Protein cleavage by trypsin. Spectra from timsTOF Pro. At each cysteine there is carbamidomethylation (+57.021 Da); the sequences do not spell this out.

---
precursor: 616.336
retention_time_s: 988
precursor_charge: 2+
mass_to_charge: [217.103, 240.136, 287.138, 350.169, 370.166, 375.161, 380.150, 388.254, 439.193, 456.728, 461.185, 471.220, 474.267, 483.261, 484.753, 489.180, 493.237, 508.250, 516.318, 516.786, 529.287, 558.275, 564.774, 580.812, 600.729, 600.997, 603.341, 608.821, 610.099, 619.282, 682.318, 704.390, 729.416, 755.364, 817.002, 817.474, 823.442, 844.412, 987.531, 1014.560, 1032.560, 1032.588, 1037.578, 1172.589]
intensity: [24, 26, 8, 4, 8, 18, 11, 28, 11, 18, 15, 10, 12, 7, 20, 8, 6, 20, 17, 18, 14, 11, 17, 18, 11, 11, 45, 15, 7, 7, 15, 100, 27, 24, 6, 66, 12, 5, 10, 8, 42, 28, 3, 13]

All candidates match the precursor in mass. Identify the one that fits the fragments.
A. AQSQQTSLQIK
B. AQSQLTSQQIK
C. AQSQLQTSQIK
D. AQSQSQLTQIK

B = AQSQLTSQQIK. Matched ions (b and y): 7 for A, 10 for B, 8 for C and 7 for D.

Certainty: confident
Peaks accounted for: 704.390: y6, 817.474: y7, 603.341: y5, 1032.560: y9, 388.254: y3, 580.812: y10(2+), 516.786: y9(2+), 516.318: y4, 287.138: b3, 1014.560: y9-H2O, 844.412: b8